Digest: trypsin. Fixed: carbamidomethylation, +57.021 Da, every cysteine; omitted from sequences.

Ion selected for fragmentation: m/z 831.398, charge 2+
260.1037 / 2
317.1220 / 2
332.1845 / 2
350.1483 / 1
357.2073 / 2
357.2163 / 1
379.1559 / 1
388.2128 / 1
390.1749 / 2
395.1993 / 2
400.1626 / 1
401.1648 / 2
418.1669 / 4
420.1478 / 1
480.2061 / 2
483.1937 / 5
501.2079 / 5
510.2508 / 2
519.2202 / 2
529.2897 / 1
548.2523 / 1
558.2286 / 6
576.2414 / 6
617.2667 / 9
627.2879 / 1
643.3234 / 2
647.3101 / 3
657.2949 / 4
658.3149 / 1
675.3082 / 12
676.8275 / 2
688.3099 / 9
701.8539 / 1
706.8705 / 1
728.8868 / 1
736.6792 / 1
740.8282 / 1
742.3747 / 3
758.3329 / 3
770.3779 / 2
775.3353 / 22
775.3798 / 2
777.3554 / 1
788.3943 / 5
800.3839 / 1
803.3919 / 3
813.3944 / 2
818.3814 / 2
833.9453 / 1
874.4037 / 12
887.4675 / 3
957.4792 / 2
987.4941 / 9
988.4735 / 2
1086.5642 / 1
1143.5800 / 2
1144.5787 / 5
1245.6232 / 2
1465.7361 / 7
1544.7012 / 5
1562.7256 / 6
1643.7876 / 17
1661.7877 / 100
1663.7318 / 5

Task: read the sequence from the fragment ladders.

The neutral mass is 1660.781 Da for the 2+ precursor at m/z 831.398.

y series | from C-terminus | start H2O + H+ (19.018):
y? 379.1559: +360.1381 = a gap that this step does not resolve
y? 480.2061: +101.0502 = T
y? 617.2667: +137.0606 = H
y? 688.3099: +71.0432 = A
y? 775.3353: +87.0254 = S
y? 874.4037: +99.0684 = V
y? 987.4941: +113.0904 = L/I
y? 1086.5642: +99.0701 = V
y? 1143.5800: +57.0158 = G
y? 1562.7256: +419.1456 = a gap that this step does not resolve
From the end of the y ladder to the whole peptide (MH+): 99.06 = V

We read the b series from the N-terminus, starting from a proton (1.007):
b2 260.1037: +259.0964 = a gap that could be C(+57.02) + V, or M + Q
b3 317.1220: +57.0183 = G
b4 418.1669: +101.0449 = T
b5 519.2202: +101.0533 = T
b6 576.2414: +57.0212 = G
b7 675.3082: +99.0668 = V
b8 788.3943: +113.0861 = L/I
b9 887.4675: +99.0732 = V

Given the precursor mass, the b ion at 260.1037 and the y ion at 1562.7256 break bonds that are 160.03 apart: C(+57.02)

These steps get as far as VCGTTGVLVSAHT[gap 360.1381], leaving the gaps open. I and L are not distinguished.

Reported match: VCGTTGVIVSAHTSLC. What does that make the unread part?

360.1381 = SLC(+57.02) (calculated 360.147)
Whole peptide: calculated 1660.791 Da, measured 1660.781.

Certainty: 99%
Interpreted peaks: 1661.7877 precursor, 775.3353 y7, 874.4037 y8, 675.3082 b7, 688.3099 y6, 617.2667 y5, 987.4941 y9, 1465.7361 b15-H2O, 558.2286 b6-H2O, 576.2414 b6, 1562.7256 y15, 1544.7012 y15-H2O, 501.2079 b5-H2O, 788.3943 b8, 657.2949 b7-H2O, 418.1669 b4, 887.4675 b9, 742.3747 b15²⁺, 647.3101 a7, 260.1037 b2, 770.3779 b8-H2O, 1143.5800 y11, 317.1220 b3, 480.2061 y4, 519.2202 b5, 395.1993 int VSAH, 676.8275 b14-H2O²⁺, 701.8539 y14²⁺, 379.1559 y3, 400.1626 b4-H2O, 1086.5642 y10